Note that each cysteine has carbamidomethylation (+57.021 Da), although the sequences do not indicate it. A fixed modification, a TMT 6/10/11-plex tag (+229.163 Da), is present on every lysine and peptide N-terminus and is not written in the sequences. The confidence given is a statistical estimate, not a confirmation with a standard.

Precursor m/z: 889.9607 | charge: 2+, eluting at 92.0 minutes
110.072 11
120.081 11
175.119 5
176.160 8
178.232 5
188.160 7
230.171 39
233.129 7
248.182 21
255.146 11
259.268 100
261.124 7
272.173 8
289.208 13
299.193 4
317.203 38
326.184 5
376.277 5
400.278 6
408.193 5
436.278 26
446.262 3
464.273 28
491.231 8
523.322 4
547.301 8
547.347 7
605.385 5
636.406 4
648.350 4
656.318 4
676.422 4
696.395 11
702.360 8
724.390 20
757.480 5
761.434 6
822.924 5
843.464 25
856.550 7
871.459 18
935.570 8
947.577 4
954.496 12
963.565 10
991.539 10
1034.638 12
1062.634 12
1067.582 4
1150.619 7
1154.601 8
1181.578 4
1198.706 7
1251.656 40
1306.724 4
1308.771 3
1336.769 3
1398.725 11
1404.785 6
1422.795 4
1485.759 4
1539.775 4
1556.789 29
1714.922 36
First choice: SFPYFM(ox)LTFQPR
Match probability: 0.99
Runners-up: nothing close
PTMs: oxidation on M6
Calculated mass: 1777.9065 Da
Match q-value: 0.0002
Source protein: Uncharacterized protein YqcI (yqcI, P45944)
Residues: 166-177
Order taken from the database: P3-Y4, F9-Q10
Peaks accounted for: F immonium 120.081, y1+ 175.119, cleaved tag 230.171, y2-NH3+ 255.146, y2+ 272.173, a1+ 289.208, b1+ 317.203, int. FPY 408.193, a2+ 436.278, b2-H2O+ 446.262, b2+ 464.273, y4+ 547.301, y5+ 648.350, a4+ 696.395, b4+ 724.390, y6+ 761.434, a5+ 843.464, b5+ 871.459, b6-CH4SO+ 954.496, y8-CH4SO+ 991.539, b7-CH4SO+ 1067.582, y9-CH4SO+ 1154.601, y10-CH4SO+ 1251.656, y11-CH4SO+ 1398.725

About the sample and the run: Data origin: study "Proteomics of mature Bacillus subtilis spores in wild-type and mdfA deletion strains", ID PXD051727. Origin (species): Bacillus subtilis PY79. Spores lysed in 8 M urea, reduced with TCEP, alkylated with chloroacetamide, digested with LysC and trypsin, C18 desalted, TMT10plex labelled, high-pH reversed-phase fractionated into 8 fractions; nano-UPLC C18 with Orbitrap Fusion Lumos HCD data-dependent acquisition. Sample conditions: strain: PY79; material: mature spores; extract: high pH reversed-phase peptide fraction; fraction: 8. The enzyme used for digestion was trypsin.